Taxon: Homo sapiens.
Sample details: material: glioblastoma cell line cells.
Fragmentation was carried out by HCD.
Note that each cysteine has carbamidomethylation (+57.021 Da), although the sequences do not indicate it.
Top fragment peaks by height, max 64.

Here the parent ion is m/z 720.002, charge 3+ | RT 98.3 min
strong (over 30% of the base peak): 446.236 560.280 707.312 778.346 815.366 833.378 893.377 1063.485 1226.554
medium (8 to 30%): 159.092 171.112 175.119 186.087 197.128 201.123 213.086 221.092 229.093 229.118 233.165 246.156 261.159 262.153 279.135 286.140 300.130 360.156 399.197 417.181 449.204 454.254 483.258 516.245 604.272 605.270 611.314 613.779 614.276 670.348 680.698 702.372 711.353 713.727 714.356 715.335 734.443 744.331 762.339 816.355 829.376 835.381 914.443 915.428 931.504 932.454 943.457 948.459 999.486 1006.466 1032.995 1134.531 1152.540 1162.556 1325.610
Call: ETFGVNNAVYGIDAM(+15.99)NPSSR
Est. probability: 99%
Runners-up: none
Modifications: oxidation on M15
Calculated mass: 2156.9797 Da
Share of listed intensity explained: 77%
Cleavages seen: 12 of 19
Measured neutral mass: 2156.984 Da
Peaks accounted for:
171.112,int. AV
175.119,y1
186.087,int. NA
201.123,int. ID-CO
213.086,b2-H2O
221.092,int. YG
229.093,int. NN
229.118,int. ID
262.153,y2
286.140,int. GID
300.130,int. NNA
360.156,b3-H2O
399.197,int. VNNA
417.181,b4-H2O
446.236,y4
449.204,int. YGID
516.245,b5-H2O
560.280,y5
605.270,y11-NH3^2+
613.779,y11^2+
614.276,y11^2+ isotope
707.312,y6
714.356,y7-CH4SO
744.331,b7-H2O
762.339,b7
778.346,y7
815.366,b8-H2O
816.355,b8-NH3
829.376,y8-CH4SO
833.378,b8
893.377,y8
914.443,b9-H2O
915.428,b9-NH3
932.454,b9
999.486,y10-CH4SO
1006.466,y9
1063.485,y10
1134.531,b11-H2O
1152.540,b11
1162.556,y11-CH4SO
1226.554,y11
1325.610,y12